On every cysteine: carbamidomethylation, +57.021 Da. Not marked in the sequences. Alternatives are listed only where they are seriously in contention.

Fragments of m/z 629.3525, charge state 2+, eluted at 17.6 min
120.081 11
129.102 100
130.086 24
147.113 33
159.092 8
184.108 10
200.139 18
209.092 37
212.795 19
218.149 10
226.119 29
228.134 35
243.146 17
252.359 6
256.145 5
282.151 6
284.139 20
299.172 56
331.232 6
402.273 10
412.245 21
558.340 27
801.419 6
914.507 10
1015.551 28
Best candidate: NKTLENPWKK
Conf.: almost certain, 99%
PTMs: none | Precursor mass error: +2.2 ppm | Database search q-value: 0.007 | Observed mass: 1256.690 Da | Stretches of unproven order: N1-K2, E5-N6, P7-K9
Matched peaks:
| m/z | ion |
|---|---|
| 129.102 | y_1-H2O |
| 130.086 | y_1-NH3 |
| 147.113 | y_1 |
| 159.092 | imm. W |
| 226.119 | b_2-NH3 |
| 243.146 | b_2 |
| 558.340 | y_4 |
| 801.419 | y_6 |
| 914.507 | y_7 |
| 1015.551 | y_8 |

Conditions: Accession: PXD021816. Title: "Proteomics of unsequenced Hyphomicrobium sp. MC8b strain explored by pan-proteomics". The specimen is from Hyphomicrobium sp. MC8b. Experimental condition: strain: MC8b; material: cells; medium: mineral minimal medium; time: exponential phase; genome: PRJEB40967. Proteolytic enzyme: trypsin. Spectrometer: Q Exactive HF.